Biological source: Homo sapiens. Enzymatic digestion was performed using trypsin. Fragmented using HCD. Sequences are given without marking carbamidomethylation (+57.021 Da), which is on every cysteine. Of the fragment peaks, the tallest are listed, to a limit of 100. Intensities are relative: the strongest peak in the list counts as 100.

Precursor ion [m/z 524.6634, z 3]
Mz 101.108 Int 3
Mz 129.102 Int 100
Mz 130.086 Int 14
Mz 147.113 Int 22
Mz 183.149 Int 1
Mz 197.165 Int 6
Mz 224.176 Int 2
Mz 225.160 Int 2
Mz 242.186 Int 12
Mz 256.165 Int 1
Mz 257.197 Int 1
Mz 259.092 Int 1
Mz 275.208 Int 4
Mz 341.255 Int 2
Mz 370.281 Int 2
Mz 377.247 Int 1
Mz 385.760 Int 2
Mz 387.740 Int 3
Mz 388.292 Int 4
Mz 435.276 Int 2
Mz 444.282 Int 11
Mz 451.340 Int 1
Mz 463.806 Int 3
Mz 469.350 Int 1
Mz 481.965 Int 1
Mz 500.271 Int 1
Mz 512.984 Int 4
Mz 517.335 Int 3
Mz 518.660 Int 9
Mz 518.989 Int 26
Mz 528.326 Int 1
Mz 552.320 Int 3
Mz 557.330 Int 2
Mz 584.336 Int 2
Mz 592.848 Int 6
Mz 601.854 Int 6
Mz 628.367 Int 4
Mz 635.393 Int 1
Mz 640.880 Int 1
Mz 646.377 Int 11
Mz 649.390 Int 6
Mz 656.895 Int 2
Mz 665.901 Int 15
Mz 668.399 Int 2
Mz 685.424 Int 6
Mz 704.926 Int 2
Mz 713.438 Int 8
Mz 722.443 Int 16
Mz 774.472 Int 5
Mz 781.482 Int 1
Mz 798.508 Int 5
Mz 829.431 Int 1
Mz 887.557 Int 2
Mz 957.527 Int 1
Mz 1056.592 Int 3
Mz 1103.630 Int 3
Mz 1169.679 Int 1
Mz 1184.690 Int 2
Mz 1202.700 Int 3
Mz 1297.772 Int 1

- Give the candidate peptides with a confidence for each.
  KLKVSELKEELKK [very high, 99%]

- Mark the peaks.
  101.11: a1, 129.10: y1-H2O, 130.09: y1-NH3, 147.11: y1, 224.18: b2-H2O, 225.16: b2-NH3, 242.19: b2, 257.20: y2-H2O, 259.09: int. EE, 275.21: y2, 341.26: int. LKV, 370.28: b3, 387.74: y6²⁺, 388.29: y3, 435.28: y7-H2O²⁺, 444.28: y7²⁺, 451.34: b4-H2O, 463.81: b8²⁺, 469.35: b4, 481.97: y12³⁺, 500.27: int. ELKE, 517.34: y4, 518.66: p-H2O³⁺, 518.99: p-NH3³⁺, 528.33: b9²⁺, 552.32: y9²⁺, 584.34: b10-NH3²⁺, 592.85: b10²⁺, 601.85: y10²⁺, 628.37: y5-H2O, 640.88: b11-NH3²⁺, 646.38: y5, 649.39: b11²⁺, 656.90: y11-H2O²⁺, 665.90: y11²⁺, 668.40: b6-NH3, 685.42: b6, 704.93: b12-NH3²⁺, 713.44: b12²⁺, 722.44: y12²⁺, 774.47: y6, 781.48: b7-NH3, 798.51: b7, 887.56: y7, 1103.63: y9, 1184.69: b10, 1202.70: y10, 1297.77: b11